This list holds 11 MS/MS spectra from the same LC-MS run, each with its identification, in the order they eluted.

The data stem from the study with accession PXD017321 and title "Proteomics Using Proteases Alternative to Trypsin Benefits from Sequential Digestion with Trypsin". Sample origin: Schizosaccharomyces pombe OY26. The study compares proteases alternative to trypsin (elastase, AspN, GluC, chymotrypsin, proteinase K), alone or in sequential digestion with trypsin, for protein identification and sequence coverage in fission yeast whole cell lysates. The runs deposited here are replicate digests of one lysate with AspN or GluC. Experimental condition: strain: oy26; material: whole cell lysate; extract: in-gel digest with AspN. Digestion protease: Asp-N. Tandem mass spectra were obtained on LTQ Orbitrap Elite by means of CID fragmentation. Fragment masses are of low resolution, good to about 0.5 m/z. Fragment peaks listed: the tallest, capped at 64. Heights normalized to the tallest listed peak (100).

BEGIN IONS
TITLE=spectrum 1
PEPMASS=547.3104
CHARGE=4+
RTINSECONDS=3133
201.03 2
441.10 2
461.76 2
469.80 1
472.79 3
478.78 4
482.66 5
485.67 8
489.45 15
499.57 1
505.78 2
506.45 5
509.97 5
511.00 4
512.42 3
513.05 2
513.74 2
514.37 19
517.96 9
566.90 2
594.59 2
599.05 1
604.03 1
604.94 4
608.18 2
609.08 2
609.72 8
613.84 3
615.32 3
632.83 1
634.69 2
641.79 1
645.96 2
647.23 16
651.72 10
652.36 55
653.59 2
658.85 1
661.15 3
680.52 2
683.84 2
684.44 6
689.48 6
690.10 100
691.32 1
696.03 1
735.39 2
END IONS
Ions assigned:
| m/z | ion |
|---|---|
| 489.45 | y4 |
| 652.36 | y5 +Y |
| 661.15 | b12^2+ |
| 690.10 | b18^3+ |
| 735.39 | y6-H2O |
Peptide call: DIKAAKPKPENKLTYQQLT (very strong)
Explained intensity: 52%; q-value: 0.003

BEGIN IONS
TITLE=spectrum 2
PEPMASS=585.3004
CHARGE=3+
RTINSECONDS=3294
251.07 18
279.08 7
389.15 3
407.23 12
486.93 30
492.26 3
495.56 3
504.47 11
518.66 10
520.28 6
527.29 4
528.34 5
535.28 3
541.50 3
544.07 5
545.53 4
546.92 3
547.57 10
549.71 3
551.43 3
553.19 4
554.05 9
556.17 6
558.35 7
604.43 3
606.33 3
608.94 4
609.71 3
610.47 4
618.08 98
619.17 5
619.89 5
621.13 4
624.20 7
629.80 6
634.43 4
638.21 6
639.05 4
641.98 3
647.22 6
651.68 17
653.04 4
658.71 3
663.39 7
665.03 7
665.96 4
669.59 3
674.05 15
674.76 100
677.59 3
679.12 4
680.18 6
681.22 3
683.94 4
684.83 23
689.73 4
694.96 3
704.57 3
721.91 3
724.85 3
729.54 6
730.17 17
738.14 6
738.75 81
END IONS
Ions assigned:
| m/z | ion |
|---|---|
| 504.47 | y9^2+ |
| 554.05 | y10^2+ +V |
| 618.08 | y12^2+ +AG |
| 674.76 | y13^2+ +I |
| 738.75 | y14^2+ +Q |
| 279.08 | b2 +DY |
| 407.23 | b3 +Q |
| 520.28 | b4 +I |
| 251.07 | a2 |
Peptide call: DYQIAGVMSGTKRAEK (strong)
Explained intensity: 51%; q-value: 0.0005

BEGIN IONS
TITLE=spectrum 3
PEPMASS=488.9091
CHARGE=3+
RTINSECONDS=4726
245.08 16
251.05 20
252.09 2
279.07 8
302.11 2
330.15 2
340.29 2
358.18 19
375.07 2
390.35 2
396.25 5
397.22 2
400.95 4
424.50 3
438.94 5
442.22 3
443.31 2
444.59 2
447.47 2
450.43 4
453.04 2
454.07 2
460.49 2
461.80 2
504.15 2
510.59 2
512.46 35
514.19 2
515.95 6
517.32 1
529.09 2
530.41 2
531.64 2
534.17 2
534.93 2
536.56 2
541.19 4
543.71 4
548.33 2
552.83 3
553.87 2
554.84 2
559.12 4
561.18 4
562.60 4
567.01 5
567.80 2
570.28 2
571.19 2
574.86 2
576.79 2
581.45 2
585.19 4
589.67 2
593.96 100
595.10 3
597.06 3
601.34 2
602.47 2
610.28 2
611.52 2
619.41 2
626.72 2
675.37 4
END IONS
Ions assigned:
| m/z | ion |
|---|---|
| 601.34 | y6 |
| 438.94 | y8^2+ +KF |
| 512.46 | y9^2+ +F |
| 593.96 | y10^2+ +Y |
| 675.37 | y11^2+ +Y |
| 279.07 | b2 +DY |
| 442.22 | b3 +Y |
| 251.05 | a2 |
Peptide call: DYYFKFPNAKTA (very strong)
Explained intensity: 52%; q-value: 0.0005

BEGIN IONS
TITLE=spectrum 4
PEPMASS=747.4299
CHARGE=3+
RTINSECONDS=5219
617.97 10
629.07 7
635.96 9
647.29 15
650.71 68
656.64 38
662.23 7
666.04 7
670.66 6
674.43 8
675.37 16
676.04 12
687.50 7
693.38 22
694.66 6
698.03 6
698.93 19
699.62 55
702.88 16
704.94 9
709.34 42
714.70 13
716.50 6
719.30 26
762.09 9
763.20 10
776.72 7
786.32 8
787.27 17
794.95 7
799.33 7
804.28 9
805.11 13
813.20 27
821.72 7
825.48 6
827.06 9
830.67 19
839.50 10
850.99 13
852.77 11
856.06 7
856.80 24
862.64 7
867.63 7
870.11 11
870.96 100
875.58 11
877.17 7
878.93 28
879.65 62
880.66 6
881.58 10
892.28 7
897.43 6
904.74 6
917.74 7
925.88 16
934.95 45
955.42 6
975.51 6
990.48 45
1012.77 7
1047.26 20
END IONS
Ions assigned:
| m/z | ion |
|---|---|
| 709.34 | y19^3+ |
| 719.30 | b12^2+ |
| 813.20 | b14^2+ +ST |
| 870.96 | b15^2+ +D |
| 934.95 | b16^2+ +K |
| 656.64 | b17^3+ +V |
Peptide call: DVVYRPRLNPILSTDKVGVV (strong)
Explained intensity: 26%; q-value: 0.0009

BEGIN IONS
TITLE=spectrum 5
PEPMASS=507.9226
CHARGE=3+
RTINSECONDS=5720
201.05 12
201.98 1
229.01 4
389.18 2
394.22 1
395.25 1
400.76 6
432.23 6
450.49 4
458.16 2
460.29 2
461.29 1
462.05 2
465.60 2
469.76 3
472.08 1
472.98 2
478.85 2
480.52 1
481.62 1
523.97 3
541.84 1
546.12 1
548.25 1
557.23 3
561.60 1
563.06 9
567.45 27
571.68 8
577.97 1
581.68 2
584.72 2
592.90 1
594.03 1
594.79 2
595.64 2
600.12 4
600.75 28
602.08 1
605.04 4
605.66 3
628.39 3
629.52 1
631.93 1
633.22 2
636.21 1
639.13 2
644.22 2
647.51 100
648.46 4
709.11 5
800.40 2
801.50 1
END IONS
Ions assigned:
| m/z | ion |
|---|---|
| 800.40 | y6 |
| 400.76 | y6^2+ |
| 450.49 | y7^2+ +V |
| 523.97 | y8^2+ +F |
| 567.45 | y9^2+ +S |
| 647.51 | y10^2+ +C[Carbamidomethyl] |
| 229.01 | b2 +DL |
| 389.18 | b3 +C[Carbamidomethyl] |
| 557.23 | y4-H2O |
| 458.16 | b4-H2O |
| 201.05 | a2 |
| 801.50 | y6 isotope |
Peptide call: DLC[Carbamidomethyl]SFVPKDWVR (very strong)
Explained intensity: 58%; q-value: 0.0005

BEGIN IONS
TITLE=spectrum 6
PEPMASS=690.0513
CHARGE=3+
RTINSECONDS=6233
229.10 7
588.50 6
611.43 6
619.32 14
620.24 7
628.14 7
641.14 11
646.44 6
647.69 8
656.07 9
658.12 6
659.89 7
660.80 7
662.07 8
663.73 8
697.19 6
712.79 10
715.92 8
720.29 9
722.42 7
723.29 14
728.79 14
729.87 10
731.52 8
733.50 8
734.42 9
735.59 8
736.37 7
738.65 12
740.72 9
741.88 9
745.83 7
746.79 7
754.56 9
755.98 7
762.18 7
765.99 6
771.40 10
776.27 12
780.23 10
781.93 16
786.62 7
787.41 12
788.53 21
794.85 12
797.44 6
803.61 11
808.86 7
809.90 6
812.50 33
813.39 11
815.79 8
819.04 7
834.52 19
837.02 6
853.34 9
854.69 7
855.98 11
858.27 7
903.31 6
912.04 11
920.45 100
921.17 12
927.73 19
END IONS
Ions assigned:
| m/z | ion |
|---|---|
| 229.10 | y2 +PI |
| 628.14 | y11^2+ |
| 834.52 | y15^2+ |
| 927.73 | y17^2+ +SV |
| 755.98 | b14^2+ |
| 812.50 | b15^2+ +L |
| 855.98 | b16^2+ +S |
| 920.45 | b17^2+ +E |
| 803.61 | b15-H2O^2+ |
Peptide call: DVSVGSRLNNLNKLLSEPI (strong)
Explained intensity: 30%; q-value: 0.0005

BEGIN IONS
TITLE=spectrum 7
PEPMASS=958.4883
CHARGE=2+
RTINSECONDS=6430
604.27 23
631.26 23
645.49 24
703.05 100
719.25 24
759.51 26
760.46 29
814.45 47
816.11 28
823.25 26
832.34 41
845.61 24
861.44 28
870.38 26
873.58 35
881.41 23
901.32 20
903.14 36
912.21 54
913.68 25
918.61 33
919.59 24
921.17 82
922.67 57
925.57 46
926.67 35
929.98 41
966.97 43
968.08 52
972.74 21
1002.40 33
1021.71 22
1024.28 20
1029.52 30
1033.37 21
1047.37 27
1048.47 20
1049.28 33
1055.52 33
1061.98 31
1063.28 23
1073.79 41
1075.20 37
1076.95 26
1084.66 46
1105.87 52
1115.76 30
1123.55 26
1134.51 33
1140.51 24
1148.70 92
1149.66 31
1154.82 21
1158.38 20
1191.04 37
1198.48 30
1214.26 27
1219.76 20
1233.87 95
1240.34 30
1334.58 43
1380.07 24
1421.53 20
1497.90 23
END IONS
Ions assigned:
| m/z | ion |
|---|---|
| 1084.66 | y10 |
| 719.25 | b6 |
| 832.34 | b7 +I |
| 1047.37 | b9 +QS |
| 1134.51 | b10 +S |
| 1334.58 | b12 +TV |
| 870.38 | b15^2+ +YEL |
| 1029.52 | b9-H2O |
| 1048.47 | b9 isotope |
Peptide call: DLKFSQIQSSTVYELTG (very strong)
Explained intensity: 13%; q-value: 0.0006

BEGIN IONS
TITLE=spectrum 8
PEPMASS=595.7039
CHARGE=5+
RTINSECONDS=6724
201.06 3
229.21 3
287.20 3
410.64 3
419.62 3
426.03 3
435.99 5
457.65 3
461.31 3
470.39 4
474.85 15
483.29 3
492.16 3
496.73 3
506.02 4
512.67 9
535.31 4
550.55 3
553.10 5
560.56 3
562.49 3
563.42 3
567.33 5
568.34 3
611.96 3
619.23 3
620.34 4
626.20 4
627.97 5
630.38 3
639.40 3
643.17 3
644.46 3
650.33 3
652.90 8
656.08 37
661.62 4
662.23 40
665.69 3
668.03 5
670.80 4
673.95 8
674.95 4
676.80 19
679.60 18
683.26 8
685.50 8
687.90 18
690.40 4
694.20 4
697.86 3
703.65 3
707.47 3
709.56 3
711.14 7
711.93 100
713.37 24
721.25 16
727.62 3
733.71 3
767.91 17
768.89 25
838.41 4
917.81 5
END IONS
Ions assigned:
| m/z | ion |
|---|---|
| 630.38 | y5 |
| 662.23 | y11^2+ |
| 767.91 | y13^2+ +LV |
| 512.67 | y13^3+ |
| 656.08 | y17^3+ |
| 679.60 | y18^3+ +A |
| 713.37 | y19^3+ +T |
| 229.21 | b2 +DL |
| 838.41 | b7 |
| 685.50 | b12^2+ |
| 721.25 | b13^2+ +A |
Peptide call: DLLHETETAMNNALVEIDDYGKVKKQ (very strong)
Explained intensity: 33%; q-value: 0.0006

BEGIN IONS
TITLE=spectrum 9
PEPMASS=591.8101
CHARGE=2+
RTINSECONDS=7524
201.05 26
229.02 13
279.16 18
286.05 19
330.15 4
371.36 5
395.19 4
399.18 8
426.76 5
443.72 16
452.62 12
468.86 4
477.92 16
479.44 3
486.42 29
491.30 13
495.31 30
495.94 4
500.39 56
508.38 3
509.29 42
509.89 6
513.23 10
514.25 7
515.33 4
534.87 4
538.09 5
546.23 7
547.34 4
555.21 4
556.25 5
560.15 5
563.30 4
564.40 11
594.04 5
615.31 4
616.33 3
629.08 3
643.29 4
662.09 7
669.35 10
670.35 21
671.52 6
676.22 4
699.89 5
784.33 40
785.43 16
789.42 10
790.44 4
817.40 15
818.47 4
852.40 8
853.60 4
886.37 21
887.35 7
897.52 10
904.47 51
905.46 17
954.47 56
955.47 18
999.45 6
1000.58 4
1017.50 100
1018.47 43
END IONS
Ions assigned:
| m/z | ion |
|---|---|
| 279.16 | y2 +IF |
| 513.23 | y4 +FS |
| 669.35 | y5 +R |
| 784.33 | y6 +D |
| 897.52 | y7 +L |
| 954.47 | y8 +G |
| 477.92 | y8^2+ |
| 229.02 | b2 +DL |
| 286.05 | b3 +G |
| 399.18 | b4 +L |
| 514.25 | b5 +D |
| 670.35 | b6 +R |
| 817.40 | b7 +F |
| 904.47 | b8 +S |
| 1017.50 | b9 +I |
| 509.29 | b9^2+ |
| 495.31 | y4-H2O |
| 886.37 | b8-H2O |
| 999.45 | b9-H2O |
| 201.05 | a2 |
| 789.42 | a7 |
| 671.52 | b6 isotope |
| 785.43 | y6 isotope |
| 818.47 | b7 isotope |
| 905.46 | b8 isotope |
| 955.47 | y8 isotope |
| 1018.47 | b9 isotope |
Peptide call: DLGLDRFSIF (very strong)
Explained intensity: 69%; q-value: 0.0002

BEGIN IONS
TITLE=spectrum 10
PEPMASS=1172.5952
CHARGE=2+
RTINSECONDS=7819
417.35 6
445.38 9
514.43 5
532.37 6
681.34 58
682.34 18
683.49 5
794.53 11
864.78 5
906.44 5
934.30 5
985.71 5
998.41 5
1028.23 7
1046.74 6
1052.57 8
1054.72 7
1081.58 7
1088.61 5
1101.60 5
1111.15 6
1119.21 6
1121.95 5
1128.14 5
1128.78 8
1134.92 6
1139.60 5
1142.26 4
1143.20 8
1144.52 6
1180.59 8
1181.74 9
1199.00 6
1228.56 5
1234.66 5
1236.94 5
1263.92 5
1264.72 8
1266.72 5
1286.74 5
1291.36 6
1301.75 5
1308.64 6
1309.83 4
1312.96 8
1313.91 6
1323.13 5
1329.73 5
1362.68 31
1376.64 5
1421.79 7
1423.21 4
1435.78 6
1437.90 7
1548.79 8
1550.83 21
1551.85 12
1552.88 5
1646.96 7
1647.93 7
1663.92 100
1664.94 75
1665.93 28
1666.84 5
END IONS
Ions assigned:
| m/z | ion |
|---|---|
| 681.34 | y6 |
| 794.53 | y7 +I |
| 1081.58 | b9 |
| 1180.59 | b10 +V |
| 1308.64 | b11 +K |
| 1550.83 | b13 +EL |
| 1663.92 | b14 +I |
| 445.38 | b4-NH3 |
| 1646.96 | b14-NH3 |
| 906.44 | a8 |
| 682.34 | y6 isotope |
| 1309.83 | b11 isotope |
| 1551.85 | b13 isotope |
| 1647.93 | b14-NH3 isotope |
| 1664.94 | b14 isotope |
Peptide call: DKAFTNEQFVKELIPSFLSM (strong)
Explained intensity: 51%; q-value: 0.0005

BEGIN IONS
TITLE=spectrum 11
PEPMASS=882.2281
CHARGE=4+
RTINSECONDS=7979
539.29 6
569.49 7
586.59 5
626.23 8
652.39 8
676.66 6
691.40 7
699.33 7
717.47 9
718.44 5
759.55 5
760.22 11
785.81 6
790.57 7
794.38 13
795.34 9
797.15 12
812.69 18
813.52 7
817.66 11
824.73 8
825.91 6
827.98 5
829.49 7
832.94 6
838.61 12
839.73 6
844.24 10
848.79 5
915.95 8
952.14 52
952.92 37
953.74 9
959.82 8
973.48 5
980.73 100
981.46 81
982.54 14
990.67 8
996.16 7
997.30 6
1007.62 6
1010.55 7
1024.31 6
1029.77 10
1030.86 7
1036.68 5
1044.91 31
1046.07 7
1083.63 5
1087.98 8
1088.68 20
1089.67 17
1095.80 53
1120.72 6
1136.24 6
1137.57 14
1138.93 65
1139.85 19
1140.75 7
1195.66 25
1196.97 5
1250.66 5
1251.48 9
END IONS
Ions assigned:
| m/z | ion |
|---|---|
| 824.73 | y15^2+ |
| 952.14 | y18^2+ +PGT |
| 980.73 | y19^2+ +G |
| 1044.91 | y20^2+ +Q |
| 1138.93 | y22^2+ +TS |
| 1195.66 | y23^2+ +I |
| 797.15 | y23^3+ |
| 915.95 | y26^3+ +ENL |
| 1029.77 | y29^3+ +VLE |
| 539.29 | b5 |
| 652.39 | b6 +L |
| 1137.57 | b10 |
| 1250.66 | b11 +I |
Peptide call: DQPVVLEENLITSQGPGTAMLFGLKLLEQVASK (strong)
Explained intensity: 38%; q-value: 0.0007